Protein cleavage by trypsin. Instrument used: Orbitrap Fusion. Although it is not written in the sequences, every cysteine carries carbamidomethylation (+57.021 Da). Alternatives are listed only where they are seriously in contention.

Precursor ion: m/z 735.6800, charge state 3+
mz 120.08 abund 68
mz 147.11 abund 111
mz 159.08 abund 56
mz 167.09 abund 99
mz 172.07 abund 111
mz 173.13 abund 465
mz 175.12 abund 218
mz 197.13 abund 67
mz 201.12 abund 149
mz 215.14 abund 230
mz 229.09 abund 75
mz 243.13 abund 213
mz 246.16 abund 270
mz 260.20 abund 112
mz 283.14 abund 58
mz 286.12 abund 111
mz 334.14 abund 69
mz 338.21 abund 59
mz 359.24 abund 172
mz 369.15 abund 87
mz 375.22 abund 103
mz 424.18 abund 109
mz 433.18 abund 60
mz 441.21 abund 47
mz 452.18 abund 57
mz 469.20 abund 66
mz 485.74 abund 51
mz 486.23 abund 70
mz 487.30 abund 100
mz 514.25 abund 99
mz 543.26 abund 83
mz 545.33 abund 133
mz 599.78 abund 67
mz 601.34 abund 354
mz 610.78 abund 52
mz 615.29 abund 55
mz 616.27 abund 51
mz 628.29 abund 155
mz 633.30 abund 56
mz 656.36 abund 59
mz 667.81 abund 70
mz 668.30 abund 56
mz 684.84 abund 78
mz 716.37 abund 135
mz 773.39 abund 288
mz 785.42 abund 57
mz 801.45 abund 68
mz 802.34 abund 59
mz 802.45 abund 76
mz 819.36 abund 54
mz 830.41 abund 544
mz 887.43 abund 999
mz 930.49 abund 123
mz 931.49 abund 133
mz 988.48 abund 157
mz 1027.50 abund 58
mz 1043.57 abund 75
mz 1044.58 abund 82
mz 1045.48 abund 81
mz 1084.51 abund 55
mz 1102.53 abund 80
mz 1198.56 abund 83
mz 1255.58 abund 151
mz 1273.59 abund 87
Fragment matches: 175.12: y1 +R, 246.16: y2 +A, 359.24: y3 +L, 487.30: y4 +Q, 601.34: y5 +N, 716.37: y6 +D, 773.39: y7 +G, 830.41: y8 +G, 887.43: y9 +G, 988.48: y10 +T, 1102.53: y12 +GG, 1273.59: y15 +GGG, 201.12: b2 +SL, 486.23: b5 +NGN, 633.30: b6 +F, 819.36: b8 +GE, 485.74: y10-H2O++, 1027.50: y11-H2O, 514.25: y11-H2O++, 1084.51: y12-H2O, 1198.56: y14-H2O, 599.78: y14-H2O++, 1255.58: y15-H2O, 628.29: y15-H2O++, 684.84: y16-H2O++, 469.20: b5-NH3, 615.29: b6-H2O, 616.27: b6-NH3, 802.34: b8-NH3, 173.13: a2, 159.08: int(GT), 172.07: int(NG), 215.14: int(EL-CO), 229.09: int(GGGG), 243.13: int(EL), 286.12: int(NGN), 334.14: int(FGE), 433.18: int(NGNF), 120.08: imm. F
Likeliest peptide: SLNGNFGELGGGGGTGGGDNQLAR
ID confidence: 99%
Modified residues: none
Intensity explained: 75%
Precursor neutral mass: 2204.018 Da